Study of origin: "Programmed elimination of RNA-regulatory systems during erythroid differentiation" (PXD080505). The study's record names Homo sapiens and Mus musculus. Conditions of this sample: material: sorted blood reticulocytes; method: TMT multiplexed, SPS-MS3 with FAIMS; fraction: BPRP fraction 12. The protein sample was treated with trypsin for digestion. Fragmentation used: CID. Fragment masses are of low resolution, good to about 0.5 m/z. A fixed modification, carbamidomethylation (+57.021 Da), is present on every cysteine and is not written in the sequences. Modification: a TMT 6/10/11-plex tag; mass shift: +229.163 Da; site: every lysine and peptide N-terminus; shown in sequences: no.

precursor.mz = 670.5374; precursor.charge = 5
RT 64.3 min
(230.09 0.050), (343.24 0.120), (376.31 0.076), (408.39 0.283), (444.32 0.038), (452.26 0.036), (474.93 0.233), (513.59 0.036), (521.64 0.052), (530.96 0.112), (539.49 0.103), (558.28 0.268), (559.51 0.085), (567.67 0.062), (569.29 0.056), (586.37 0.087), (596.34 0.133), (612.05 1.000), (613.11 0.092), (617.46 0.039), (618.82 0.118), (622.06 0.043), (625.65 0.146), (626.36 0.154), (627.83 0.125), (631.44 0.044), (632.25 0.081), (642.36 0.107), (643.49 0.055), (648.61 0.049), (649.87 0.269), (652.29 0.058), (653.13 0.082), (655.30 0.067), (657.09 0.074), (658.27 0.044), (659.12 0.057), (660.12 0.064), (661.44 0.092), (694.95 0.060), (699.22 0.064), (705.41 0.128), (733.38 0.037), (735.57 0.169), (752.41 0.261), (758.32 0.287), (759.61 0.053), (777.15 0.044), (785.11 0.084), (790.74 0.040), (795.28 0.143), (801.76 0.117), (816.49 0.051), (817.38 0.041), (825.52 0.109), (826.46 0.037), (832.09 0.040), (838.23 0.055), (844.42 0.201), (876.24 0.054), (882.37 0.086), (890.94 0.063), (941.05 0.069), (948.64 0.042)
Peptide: TLNFNEEGDAEEAM[Oxidation]VDNWRPAQPLK
How sure: 95%
Close rivals: none
Monoisotopic mass: 3347.6498 Da | Explained intensity: 18% | Bonds covered: 8 of 24 | Source protein: Carbonic anhydrase 2 (Ca2, P00920) | Neutral mass: 3347.651 Da
Annotated peaks:
758.32: y18+++
558.28: b3+
844.42: y20+++
705.41: b4+
825.52: b13++
586.37: y3+
882.37: y6+ or y21+++
376.31: y1+
444.32: b2+